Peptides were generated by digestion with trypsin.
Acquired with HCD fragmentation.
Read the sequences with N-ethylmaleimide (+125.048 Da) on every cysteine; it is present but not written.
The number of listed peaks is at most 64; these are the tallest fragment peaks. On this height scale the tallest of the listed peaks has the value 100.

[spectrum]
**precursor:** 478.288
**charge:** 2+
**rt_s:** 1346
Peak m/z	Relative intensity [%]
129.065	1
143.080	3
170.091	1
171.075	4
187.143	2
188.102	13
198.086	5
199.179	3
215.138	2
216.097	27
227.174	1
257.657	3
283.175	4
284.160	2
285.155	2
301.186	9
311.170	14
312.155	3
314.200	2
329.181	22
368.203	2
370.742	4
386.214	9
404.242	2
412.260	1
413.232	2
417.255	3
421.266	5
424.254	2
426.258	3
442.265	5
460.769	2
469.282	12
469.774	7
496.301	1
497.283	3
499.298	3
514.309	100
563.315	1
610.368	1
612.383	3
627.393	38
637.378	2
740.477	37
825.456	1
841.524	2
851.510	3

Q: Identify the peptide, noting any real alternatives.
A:
1. NTLIPNRK - 0.99

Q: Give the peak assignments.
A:
* 187.143 = int(TL-CO)
* 188.102 = a2
* 198.086 = b2-H2O
* 199.179 = int(LI-CO)
* 215.138 = int(TL)
* 216.097 = b2
* 227.174 = int(LI)
* 257.657 = y4++
* 301.186 = a3
* 311.170 = b3-H2O
* 312.155 = b3-NH3
* 314.200 = y5++
* 329.181 = b3
* 368.203 = int(PNR)
* 370.742 = y6++
* 412.260 = y7-H2O++
* 417.255 = y3
* 421.266 = y7++
* 424.254 = b4-H2O
* 442.265 = b4
* 469.282 = p-H2O++
* 469.774 = p-NH3++
* 496.301 = y4-H2O
* 497.283 = y4-NH3
* 514.309 = y4
* 610.368 = y5-NH3
* 627.393 = y5
* 740.477 = y6
* 841.524 = y7

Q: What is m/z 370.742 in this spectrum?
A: The signal at m/z 370.742 corresponds to y6++, namely the last 6 residues (LIPNRK), charge 2+.

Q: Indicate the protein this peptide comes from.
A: Sperm nuclear basic protein PL-I isoform PLIb (FGENESH: predicted gene_1.677, A0A0K3CCE6, Rhodotorula toruloides), residues 38 to 45.